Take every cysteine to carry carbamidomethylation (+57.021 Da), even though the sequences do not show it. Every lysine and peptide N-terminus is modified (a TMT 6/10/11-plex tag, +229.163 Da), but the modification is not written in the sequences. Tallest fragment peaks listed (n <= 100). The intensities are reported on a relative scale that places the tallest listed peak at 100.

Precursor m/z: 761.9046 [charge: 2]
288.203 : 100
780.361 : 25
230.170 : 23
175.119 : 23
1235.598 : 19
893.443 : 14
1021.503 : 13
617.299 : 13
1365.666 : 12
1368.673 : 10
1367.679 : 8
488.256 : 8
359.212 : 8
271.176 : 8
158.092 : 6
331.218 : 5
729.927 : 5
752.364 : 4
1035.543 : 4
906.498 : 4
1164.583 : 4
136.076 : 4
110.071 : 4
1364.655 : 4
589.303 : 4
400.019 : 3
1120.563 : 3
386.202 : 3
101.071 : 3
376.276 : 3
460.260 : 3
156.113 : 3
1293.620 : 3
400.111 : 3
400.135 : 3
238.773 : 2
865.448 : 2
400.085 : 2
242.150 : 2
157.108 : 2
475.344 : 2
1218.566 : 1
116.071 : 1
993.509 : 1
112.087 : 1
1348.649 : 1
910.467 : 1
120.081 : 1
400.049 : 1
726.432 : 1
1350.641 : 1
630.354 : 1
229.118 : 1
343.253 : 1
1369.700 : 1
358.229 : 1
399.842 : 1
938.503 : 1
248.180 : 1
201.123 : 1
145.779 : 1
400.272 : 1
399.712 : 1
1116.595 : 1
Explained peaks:
175.119 → y1
288.203 → y2
630.354 → y5
906.498 → y7
1035.543 → y8
1164.583 → y9
359.212 → b1
488.256 → b2
617.299 → b3
780.361 → b4
893.443 → b5
1021.503 → b6
1120.563 → b7
1235.598 → b8
157.108 → y1-H2O
158.092 → y1-NH3
271.176 → y2-NH3
386.202 → y3-NH3
1218.566 → b8-NH3
331.218 → a1
460.260 → a2
589.303 → a3
752.364 → a4
865.448 → a5
993.509 → a6
201.123 → internal DL-CO
229.118 → internal DL
242.150 → internal LQ
101.071 → Imm-Q
112.087 → Imm-R-NH3
136.076 → Imm-Y
230.170 → cleaved tag
Best match: EEEYLQVDLR
Match probability: 99%
Mods: only the fixed ones
Chemical formula: C64[13C]4H108N15[15N]O23
Calculated mass: 1521.7878 Da
Mass error: +4.5 ppm
Taxon: Rattus norvegicus
Order taken from the database: none

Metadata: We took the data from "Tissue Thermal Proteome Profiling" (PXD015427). The analysed material came from Rattus norvegicus. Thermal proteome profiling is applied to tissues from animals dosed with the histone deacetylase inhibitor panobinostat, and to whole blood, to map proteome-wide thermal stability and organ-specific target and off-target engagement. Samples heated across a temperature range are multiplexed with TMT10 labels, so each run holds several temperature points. Proteolytic enzyme: trypsin. MS2 spectra: HCD, acquired on Q Exactive.